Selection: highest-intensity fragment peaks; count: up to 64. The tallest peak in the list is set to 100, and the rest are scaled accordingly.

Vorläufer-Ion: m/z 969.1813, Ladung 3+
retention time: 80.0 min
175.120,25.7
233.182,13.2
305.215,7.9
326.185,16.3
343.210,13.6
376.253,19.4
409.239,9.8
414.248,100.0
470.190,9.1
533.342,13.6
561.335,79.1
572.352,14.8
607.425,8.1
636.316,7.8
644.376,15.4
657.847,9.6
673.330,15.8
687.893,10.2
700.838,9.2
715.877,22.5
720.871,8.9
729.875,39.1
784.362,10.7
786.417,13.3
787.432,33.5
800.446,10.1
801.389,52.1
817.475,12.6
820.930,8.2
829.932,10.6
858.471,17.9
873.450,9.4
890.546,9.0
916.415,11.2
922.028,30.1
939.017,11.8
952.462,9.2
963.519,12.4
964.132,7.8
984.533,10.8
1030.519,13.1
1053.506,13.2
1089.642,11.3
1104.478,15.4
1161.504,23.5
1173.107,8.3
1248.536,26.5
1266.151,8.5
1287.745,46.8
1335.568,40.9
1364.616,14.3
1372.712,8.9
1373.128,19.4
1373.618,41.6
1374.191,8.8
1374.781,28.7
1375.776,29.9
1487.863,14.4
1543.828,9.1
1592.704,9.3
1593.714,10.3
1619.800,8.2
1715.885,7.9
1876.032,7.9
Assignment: (tmtpro)-AGQPEAGDGTTEISPTGAAGPEK(tmtpro)R
Certainty: very strong, 99%
Not ruled out: nothing close
Modifications: a TMTpro tag on the N-terminus and a TMTpro tag on K23 | Elemental formula: C110[13C]14H203N31[15N]4O44 | Error: +5.0 ppm | Intensity explained: 36% | Backbone bonds with an ion: 12 of 23 | Source protein: Ribosome biogenesis protein NOP53 (Nop53, Q8BK35) | Location: 316-339 | Species: Mus musculus | Neutral mass: 2904.522 Da
What each peak is: y1 175.12, y2 607.43, y5 890.55, y8 1089.64, y10 1287.75, y10++ 644.38, y11 1374.78, y11++ 687.89, y12 1487.86, y16 1876.03, y21++ 1173.11, b1 376.25, b3 561.34, b5 787.43, b6 858.47, b8 1030.52, y13-NH3++ 800.45, a3 533.34, internal PEAGD 470.19, cleaved tag 305.22, y11 M+1 1375.78
Likely also present: (tmtpro)-RQPMPSPSEGSLSSGGMDQGSDAPAR, 3+, precursor 969.47. Ions: y3 343.21, y4 414.25, y7 673.33, y8 801.39, b4 817.48, y9 916.42, y11 1104.48, y12 1161.50, y13 1248.54, y14 1335.57, y17 1592.70

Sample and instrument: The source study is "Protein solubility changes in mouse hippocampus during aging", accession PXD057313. Sample origin: Mus musculus. Conditions of this sample: run type: fraction series; material: hippocampus; fraction: 27. The digestion used trypsin. Instrument = Orbitrap Exploris 480; fragmentation = HCD.